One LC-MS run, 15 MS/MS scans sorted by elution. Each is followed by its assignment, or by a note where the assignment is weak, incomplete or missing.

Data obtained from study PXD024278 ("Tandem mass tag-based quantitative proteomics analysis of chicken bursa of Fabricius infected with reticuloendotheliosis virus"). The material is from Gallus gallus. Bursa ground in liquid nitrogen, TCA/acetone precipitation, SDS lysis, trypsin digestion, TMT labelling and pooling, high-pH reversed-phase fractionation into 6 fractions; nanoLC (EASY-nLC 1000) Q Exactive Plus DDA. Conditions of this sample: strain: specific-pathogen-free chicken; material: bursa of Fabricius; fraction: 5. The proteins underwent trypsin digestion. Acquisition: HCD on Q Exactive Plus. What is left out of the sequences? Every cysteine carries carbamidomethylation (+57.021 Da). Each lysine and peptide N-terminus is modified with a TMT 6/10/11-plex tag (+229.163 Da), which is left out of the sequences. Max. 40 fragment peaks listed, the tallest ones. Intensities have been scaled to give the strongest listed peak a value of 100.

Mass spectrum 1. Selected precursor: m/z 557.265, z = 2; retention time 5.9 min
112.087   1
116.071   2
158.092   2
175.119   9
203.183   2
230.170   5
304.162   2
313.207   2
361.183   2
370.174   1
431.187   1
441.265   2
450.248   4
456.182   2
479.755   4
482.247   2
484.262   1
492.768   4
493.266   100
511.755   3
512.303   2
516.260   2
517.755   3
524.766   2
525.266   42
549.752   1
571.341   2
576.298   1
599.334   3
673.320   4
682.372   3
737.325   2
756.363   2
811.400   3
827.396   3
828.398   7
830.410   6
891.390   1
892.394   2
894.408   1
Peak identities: 175.119 y1 +R, 304.162 y2 +E, 737.325 y7, 576.298 b4, 158.092 y1-NH3, 441.265 b3-CH4SO, 512.303 b4-CH4SO, 599.334 b5-CH4SO, 525.266 parent-CH4SO++, 112.087 imm. R-NH3, 230.170 intact tag
Peptide call: M[Oxidation]GAASM[Oxidation]ER
Probability: 75%

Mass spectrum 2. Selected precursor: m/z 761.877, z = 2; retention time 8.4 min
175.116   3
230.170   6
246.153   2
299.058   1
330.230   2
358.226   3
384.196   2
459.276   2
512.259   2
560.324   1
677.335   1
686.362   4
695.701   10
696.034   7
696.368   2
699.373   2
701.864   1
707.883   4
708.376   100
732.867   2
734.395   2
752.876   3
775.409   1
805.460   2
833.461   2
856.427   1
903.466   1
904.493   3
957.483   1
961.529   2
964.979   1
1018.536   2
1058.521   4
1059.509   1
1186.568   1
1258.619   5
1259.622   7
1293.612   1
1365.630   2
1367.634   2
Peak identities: 175.116 y1 +R, 246.153 y2 +A, 775.409 b5, 903.466 b6 +Q, 752.876 parent-H2O++, 230.170 intact tag
Peptide call: CQASVQGTSEAR
Probability: 60%

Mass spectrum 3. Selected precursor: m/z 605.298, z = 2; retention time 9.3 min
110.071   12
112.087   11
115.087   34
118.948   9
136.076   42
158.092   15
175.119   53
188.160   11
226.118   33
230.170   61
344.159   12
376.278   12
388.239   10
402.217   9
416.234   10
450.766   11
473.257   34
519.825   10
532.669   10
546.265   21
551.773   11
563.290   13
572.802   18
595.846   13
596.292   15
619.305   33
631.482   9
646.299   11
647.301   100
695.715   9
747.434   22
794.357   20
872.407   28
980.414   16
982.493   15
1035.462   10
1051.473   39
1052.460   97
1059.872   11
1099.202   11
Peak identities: no ion series assigned
Peptide call: no confident match

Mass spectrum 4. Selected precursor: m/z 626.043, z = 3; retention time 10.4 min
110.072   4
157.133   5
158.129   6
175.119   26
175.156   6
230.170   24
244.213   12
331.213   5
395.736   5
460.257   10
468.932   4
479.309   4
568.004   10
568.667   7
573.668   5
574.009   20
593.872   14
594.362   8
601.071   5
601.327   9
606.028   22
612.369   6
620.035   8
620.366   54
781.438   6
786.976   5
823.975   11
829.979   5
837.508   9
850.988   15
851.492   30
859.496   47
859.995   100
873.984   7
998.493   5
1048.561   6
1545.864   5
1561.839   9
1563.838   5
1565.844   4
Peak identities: 175.119 y1 +R, 331.213 y3++ +KE, 395.736 y4++ +E, 460.257 y5++ +E, 1048.561 y6 +E, 479.309 b4++, 786.976 b7++ +EEK, 851.492 b8++ +E, 620.035 parent-H2O+++, 620.366 parent-NH3+++, 230.170 intact tag
Peptide call: QKIEEEKER
Probability: 80%

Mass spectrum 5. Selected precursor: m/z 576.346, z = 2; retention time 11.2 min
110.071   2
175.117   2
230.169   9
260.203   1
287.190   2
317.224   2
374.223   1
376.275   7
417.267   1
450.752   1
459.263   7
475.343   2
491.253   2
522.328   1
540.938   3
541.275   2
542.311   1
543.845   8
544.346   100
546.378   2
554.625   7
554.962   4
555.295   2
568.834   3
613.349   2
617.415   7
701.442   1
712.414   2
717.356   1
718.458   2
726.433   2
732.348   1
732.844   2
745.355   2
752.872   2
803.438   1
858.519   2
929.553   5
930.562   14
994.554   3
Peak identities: 376.275 y1 +K, 475.343 y2 +V, 546.378 y3 +A, 617.415 y4 +A, 718.458 y5 +T, 287.190 b1 +G, 701.442 y5-NH3, 542.311 b4-CH4SO, 613.349 b5-CH4SO, 712.414 b6-CH4SO, 544.346 parent-CH4SO++, 230.169 intact tag
Peptide call: GM[Oxidation]TAAVK
Probability: 90%

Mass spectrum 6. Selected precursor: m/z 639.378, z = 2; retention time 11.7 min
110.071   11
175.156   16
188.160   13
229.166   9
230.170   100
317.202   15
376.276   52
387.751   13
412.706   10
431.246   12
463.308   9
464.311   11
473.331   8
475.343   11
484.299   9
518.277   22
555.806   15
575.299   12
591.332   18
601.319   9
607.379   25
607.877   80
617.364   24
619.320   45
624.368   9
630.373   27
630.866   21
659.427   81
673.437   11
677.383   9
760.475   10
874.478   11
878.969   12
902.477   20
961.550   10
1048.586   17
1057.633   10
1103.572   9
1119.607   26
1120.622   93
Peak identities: 376.276 y1 +K, 475.343 y2 +V, 659.427 y4 +PS, 760.475 y5 +T, 961.550 y7 +NS, 317.202 b1 +S, 431.246 b2 +N, 518.277 b3 +S, 619.320 b4 +T, 902.477 b7 +PSV, 601.319 b4-H2O, 591.332 a4, 874.478 a7, 630.373 parent-H2O++, 630.866 parent-NH3++, 230.170 intact tag
Peptide call: SNSTPSVK
Probability: 90%

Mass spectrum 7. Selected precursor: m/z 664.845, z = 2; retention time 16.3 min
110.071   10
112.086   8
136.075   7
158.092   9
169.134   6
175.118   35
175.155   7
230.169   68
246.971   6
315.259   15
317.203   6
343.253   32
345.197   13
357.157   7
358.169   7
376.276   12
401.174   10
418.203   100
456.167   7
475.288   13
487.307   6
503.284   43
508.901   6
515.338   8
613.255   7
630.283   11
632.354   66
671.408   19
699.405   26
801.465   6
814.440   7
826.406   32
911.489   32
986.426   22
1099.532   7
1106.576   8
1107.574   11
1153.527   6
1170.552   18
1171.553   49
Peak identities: 175.118 y1 +R, 418.203 y4 +GGE, 630.283 y6 +PD, 826.406 y8 +PV, 986.426 y9 +C, 343.253 b1 +L, 503.284 b2 +C, 699.405 b4 +PV, 911.489 b6 +PD, 158.092 y1-NH3, 401.174 y4-NH3, 613.255 y6-NH3, 315.259 a1, 475.288 a2, 671.408 a4, 357.157 internal-CPV, 112.086 imm. R-NH3, 230.169 intact tag
Peptide call: LCPVPDGGER
Probability: 85%

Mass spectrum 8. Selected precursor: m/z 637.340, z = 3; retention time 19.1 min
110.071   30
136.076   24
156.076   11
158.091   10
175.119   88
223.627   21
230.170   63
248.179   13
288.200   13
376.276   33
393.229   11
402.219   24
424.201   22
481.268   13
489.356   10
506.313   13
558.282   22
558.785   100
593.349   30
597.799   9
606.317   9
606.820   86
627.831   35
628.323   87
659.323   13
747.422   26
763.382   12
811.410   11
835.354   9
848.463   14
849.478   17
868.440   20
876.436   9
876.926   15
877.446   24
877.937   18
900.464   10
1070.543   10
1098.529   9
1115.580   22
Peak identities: 175.119 y1 +R, 223.627 y3++ +RD, 659.323 y11++, 393.229 b1 +Y, 506.313 b2 +L, 593.349 b3 +S, 747.422 b5 +PG, 868.440 b13++, 158.091 y1-NH3, 835.354 y6-NH3, 136.076 imm. Y, 230.170 intact tag
Peptide call: YLSPGPTLQYDRDR
Probability: 65%

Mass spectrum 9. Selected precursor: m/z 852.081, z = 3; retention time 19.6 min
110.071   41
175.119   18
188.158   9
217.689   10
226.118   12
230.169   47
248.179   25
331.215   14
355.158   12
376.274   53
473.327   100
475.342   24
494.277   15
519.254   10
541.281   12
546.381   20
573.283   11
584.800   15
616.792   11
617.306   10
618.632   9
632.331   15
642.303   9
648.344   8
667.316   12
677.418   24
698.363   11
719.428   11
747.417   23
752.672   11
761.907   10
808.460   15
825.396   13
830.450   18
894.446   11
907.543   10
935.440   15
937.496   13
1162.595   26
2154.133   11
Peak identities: no ion series assigned
Peptide call: no confident match

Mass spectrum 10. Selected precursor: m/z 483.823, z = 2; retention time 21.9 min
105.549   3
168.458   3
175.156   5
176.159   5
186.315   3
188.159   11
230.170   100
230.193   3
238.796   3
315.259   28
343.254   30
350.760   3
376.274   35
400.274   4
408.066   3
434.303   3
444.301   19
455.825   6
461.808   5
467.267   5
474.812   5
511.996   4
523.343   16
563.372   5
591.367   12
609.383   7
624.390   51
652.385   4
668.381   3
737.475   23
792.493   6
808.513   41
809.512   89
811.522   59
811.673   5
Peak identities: no ion series assigned
Peptide call: no confident match

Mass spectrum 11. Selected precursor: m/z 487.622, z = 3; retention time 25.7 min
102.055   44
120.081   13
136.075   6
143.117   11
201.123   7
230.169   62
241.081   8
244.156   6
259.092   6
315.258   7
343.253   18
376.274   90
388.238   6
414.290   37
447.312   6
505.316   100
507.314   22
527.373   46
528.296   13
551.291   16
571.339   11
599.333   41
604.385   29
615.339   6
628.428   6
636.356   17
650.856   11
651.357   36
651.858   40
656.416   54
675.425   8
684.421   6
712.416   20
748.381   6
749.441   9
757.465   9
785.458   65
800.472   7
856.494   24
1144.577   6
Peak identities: 376.274 y1 +K, 507.314 y2 +M, 636.356 y3 +E, 749.441 y4 +L, 528.296 b4, 599.333 b5 +A, 712.416 b6 +I, 571.339 a5, 684.421 a6, 102.055 imm. E, 230.169 intact tag
Peptide call: GPGSAILEMK
Probability: 90%

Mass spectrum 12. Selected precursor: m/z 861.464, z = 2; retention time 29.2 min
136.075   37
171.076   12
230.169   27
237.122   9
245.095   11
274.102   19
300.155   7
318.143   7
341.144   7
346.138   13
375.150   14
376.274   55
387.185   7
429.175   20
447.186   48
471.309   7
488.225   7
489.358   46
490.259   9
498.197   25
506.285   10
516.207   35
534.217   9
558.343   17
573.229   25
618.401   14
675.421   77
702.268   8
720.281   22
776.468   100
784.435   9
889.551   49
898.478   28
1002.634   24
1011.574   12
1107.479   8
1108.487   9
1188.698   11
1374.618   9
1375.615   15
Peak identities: no ion series assigned
Peptide call: unidentified

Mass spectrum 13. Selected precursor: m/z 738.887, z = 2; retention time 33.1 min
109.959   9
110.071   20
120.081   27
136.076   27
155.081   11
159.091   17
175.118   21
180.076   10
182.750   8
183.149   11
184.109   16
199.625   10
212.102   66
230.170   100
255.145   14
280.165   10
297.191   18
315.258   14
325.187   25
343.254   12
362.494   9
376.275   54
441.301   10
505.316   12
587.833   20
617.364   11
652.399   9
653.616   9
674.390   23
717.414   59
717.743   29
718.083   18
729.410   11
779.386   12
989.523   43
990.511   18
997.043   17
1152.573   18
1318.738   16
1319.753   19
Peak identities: no ion series assigned
Peptide call: no reliable match

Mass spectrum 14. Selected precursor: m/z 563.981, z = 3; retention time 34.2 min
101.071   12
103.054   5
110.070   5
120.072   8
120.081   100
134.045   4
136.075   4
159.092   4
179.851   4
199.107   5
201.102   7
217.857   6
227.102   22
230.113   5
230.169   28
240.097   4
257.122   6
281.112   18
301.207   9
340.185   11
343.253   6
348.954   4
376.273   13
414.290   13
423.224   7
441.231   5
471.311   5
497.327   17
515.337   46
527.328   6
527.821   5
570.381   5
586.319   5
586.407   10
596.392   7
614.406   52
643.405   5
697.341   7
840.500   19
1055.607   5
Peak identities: no ion series assigned
Peptide call: no confident match

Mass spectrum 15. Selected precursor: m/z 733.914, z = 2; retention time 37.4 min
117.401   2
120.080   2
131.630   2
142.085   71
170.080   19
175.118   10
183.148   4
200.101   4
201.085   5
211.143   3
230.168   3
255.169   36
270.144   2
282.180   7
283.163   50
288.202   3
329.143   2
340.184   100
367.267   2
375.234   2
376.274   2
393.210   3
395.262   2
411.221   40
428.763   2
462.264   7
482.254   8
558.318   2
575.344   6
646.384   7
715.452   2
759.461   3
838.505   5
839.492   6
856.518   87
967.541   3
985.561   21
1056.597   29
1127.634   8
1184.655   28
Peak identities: no ion series assigned
Peptide call: unassigned